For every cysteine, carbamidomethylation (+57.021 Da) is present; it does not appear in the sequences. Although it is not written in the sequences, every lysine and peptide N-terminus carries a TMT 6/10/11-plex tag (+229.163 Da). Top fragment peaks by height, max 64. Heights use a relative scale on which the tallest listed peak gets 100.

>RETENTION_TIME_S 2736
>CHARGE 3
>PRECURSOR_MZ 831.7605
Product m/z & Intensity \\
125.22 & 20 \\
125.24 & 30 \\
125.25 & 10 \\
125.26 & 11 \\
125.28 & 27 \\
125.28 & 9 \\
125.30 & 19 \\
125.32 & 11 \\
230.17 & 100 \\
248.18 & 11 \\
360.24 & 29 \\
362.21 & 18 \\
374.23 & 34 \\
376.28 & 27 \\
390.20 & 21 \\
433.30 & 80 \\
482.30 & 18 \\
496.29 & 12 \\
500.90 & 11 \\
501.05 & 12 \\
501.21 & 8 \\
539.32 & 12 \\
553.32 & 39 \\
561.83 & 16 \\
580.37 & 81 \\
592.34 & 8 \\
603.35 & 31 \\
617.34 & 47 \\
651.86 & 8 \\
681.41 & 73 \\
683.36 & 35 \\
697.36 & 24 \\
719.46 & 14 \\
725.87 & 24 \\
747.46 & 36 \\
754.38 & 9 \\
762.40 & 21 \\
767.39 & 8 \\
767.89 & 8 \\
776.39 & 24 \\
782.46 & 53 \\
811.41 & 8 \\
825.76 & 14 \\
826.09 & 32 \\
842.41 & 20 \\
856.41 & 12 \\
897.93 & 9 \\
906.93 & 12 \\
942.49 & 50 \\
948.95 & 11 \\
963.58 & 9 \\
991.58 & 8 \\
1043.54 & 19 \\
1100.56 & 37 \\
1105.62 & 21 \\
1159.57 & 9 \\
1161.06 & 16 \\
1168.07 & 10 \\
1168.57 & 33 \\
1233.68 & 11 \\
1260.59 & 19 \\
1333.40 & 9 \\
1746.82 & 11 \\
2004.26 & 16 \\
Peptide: CKPFNQCGTCTTFGK
Match probability: 99%
Modifications: only the fixed ones
Calculated monoisotopic mass: 2492.2583 Da
Matched intensity: 66%
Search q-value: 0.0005
Residues the ladder does not order: P3-F4
Annotated peaks: 230.17 is cleaved tag, 580.37 is y3, 433.30 is y2, 681.41 is y4, 782.46 is y5, 942.49 is y6, 617.34 is b6(2+), 553.32 is b5(2+), 1100.56 is y8, 747.46 is b2, 374.23 is b2(2+), 826.09 is precursor-17(3+), 376.28 is y1, 776.39 is b9(2+), 697.36 is b7(2+), 725.87 is b8(2+), 1105.62 is b5, 390.20 is b1, 1043.54 is y7, 1260.59 is y9, 362.21 is a1, 719.46 is a2, 825.76 is precursor-18(3+), 856.41 is b10(2+), 906.93 is b11(2+), 496.29 is b4(2+), 1746.82 is y13, 1233.68 is b6, 963.58 is a4, 897.93 is b11-18(2+), 767.89 is b9-18(2+) 13C, 991.58 is b4, 767.39 is b9-18(2+)

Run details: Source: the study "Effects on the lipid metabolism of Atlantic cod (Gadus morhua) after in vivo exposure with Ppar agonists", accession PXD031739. The sample was prepared from Gadus morhua. Juvenile male Atlantic cod were injected with the Ppar agonists WY-14,643 or GW501516 at low and high dose, or with solvent control. Liver proteomics with TMT 10-plex labelling was used to study effects on lipid metabolism. Sample conditions: material: liver. Cleavage enzyme: trypsin. The fragmentation method was HCD, and the measurements were made on Q Exactive.